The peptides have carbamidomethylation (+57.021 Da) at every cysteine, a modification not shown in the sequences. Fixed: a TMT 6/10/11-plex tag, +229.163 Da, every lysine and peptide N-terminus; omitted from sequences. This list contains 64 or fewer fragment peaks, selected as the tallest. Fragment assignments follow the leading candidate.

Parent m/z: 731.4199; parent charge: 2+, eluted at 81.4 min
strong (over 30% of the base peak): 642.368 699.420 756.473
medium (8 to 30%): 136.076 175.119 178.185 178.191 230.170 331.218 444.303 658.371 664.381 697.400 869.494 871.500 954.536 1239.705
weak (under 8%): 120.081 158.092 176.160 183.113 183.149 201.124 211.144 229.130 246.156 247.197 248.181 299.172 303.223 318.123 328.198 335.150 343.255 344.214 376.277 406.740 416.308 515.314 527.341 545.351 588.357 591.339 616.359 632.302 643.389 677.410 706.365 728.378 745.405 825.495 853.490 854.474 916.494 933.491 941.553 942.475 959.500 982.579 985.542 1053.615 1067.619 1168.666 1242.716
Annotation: y1 = 175.119; y2 = 246.156; y7 = 643.389; y8 = 756.473; y9 = 871.500; b1 = 331.218; b2 = 444.303; b3 = 591.339; b4 = 706.365; b7 = 933.491; y1-NH3 = 158.092; y2-NH3 = 229.130; y3-NH3 = 328.198; y9-NH3 = 854.474; y10-CH4SO = 954.536; y11-CH4SO = 1067.619; b3-CH4SO = 527.341; b4-CH4SO = 642.368; b7-CH4SO = 869.494; b8-CH4SO = 982.579; b9-CH4SO = 1053.615; a1 = 303.223; a2 = 416.308; precursor-CH4SO^2+ = 699.420; int GGLA = 299.172; whole tag = 230.170
Proposed peptide: TLM(ox)N(deam)LGGLAVAR (high, 99%)
Calculated monoisotopic mass: 1460.8224 Da
Error: +2.0 ppm
Protein's organism: Homo sapiens
Precursor neutral mass: 1460.825 Da
Stretches of unproven order: L8-V10

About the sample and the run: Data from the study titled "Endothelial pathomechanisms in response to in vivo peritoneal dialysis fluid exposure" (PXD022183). Species sampled: Homo sapiens. Digestion was done with trypsin. Run on Q Exactive, fragmented with HCD.